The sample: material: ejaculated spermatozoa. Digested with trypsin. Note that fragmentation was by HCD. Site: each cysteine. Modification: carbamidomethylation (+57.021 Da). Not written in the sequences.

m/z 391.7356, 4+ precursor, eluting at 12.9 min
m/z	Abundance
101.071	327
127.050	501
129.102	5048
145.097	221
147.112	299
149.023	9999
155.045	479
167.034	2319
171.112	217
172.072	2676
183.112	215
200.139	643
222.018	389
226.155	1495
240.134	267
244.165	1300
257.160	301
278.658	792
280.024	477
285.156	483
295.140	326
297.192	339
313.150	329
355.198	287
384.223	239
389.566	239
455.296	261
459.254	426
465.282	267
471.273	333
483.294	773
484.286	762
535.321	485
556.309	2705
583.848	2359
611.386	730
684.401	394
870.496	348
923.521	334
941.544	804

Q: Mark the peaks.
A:
- 101.071: imm Q
- 129.102: y1-H2O+
- 147.112: y1+
- 171.112: b2+
- 226.155: y2-H2O+
- 244.165: y2+
- 257.160: a3+
- 278.658: y5++
- 285.156: b3+
- 295.140: PSQ-H2O internal
- 297.192: PKA internal
- 313.150: PSQ internal
- 355.198: y3-NH3+
- 384.223: PKAS internal
- 389.566: y11+++
- 459.254: y4+
- 465.282: y13+++
- 471.273: y9++
- 483.294: PKASV internal
- 484.286: y14+++
- 535.321: y10++
- 556.309: y5+
- 583.848: y11++
- 611.386: PKASVK internal
- 684.401: y6+
- 870.496: y8+
- 923.521: y9-H2O+
- 941.544: y9+

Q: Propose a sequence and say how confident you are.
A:
  LGNIPKASVKPSQPK	0.99

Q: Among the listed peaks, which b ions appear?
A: b2 and b3.